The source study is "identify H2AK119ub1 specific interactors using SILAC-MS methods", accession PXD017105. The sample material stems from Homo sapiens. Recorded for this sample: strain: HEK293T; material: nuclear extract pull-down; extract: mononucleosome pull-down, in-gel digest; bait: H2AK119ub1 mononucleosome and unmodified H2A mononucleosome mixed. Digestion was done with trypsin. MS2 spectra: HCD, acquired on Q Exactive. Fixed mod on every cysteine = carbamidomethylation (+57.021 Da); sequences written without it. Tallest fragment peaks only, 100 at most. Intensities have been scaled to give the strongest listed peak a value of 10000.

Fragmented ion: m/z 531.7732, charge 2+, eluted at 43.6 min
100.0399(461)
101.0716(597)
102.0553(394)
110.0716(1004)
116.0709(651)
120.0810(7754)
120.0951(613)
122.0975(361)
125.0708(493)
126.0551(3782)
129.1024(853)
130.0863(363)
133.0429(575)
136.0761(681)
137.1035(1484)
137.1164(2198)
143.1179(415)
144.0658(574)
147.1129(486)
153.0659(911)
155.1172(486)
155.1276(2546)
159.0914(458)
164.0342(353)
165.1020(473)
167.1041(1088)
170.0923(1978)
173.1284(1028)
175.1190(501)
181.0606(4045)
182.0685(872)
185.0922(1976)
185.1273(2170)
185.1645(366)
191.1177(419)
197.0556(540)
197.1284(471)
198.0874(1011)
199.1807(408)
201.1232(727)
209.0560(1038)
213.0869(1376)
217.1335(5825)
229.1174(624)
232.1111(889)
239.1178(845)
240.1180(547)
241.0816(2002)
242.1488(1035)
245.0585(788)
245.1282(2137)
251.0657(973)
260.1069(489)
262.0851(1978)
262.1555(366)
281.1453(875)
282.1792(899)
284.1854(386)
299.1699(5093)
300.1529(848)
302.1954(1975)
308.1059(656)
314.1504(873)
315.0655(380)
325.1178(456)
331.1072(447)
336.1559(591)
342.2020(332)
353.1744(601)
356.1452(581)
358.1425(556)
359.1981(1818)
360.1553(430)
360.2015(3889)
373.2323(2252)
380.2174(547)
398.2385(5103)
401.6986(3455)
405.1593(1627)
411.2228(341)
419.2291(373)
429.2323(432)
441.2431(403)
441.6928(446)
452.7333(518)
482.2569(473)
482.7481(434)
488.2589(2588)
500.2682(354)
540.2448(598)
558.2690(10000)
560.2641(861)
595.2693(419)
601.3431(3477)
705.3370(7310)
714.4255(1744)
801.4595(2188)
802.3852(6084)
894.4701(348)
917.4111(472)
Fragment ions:
155.1276: y1 +K(+8.01)
302.1954: y2 +F
373.2323: y3 +A
488.2589: y4 +D
601.3431: y5 +I
714.4255: y6 +I
801.4595: y7 +S
262.0851: b2 +NM(+15.99)
137.1164: y1-18
284.1854: y2-18
198.0874: b2-64
245.0585: b2-17
331.1072: b3-18
300.1529: internal IDA
342.2020: internal IID
429.2323: internal SIID
120.0810: immonium F
Ranking:
- NM(+15.99)SIIDAFK(+8.01), confident, 99%
Mods: oxidation on M2 and a heavy SILAC label on K9; Elemental formula: C40[13C]6H75N9[15N]2O15S; Precursor error: +1.1 ppm; Explained intensity: 23%; Bond coverage: 7 of 8; Organism: Homo sapiens